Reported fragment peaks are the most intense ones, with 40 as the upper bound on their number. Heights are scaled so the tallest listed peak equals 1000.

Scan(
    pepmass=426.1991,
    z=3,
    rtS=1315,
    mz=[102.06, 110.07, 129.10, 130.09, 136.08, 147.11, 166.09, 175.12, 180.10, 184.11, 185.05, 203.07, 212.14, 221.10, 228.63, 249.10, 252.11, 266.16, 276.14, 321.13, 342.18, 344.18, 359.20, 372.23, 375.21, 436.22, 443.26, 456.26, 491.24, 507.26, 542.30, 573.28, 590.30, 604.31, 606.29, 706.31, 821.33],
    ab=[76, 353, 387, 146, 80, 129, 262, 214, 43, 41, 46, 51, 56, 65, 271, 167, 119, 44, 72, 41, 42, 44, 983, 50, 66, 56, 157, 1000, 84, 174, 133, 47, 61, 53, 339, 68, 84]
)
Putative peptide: M(ox)KVESDDPPSR
Posterior probability: 98%
Lower-ranked matches: none
Chemical formula: C51H85N15O21S
Calculated mass: 1275.5765 Da
Precursor error: -0.8 ppm
Share of listed intensity explained: 51%
Backbone bonds with an ion: 6 of 10
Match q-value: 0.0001
From protein: Cell division protein ZipA (zipA, Q9KTD2)
Position in protein: 43-53
Taxon: Vibrio cholerae
Residues whose order the peaks leave open: M1-K2, E4-D6, P9-S10
Assignments:
mz,ion
102.06,imm E
175.12,y1
180.10,y3^2+
185.05,internal SD-H2O
203.07,internal SD
212.14,b2-CH4SO
228.63,y4^2+
276.14,b2
342.18,y3-NH3
359.20,y3
375.21,b3
456.26,y4
573.28,b5-H2O
706.31,b6
821.33,b7

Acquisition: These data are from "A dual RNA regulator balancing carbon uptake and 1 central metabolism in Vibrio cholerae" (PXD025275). Sample organism: Vibrio cholerae O1 biovar El Tor str. N16961. Anti-FLAG co-immunoprecipitation from mid-log LB cultures; SP3 cleanup, reduction, alkylation, trypsin digestion; nanoLC on Acclaim PepMap C18 (50 cm) coupled to Q Exactive Plus; Proteome Discoverer SequestHT search. The sample: material: cell lysate immunoprecipitate; genotype: wild type with SPA-tagged vcdP over-expression plasmid; treatment: anti-FLAG pull-down; medium: LB; time: mid-log phase. enzyme=trypsin. The instrument was Q Exactive Plus, and the fragmentation method was HCD.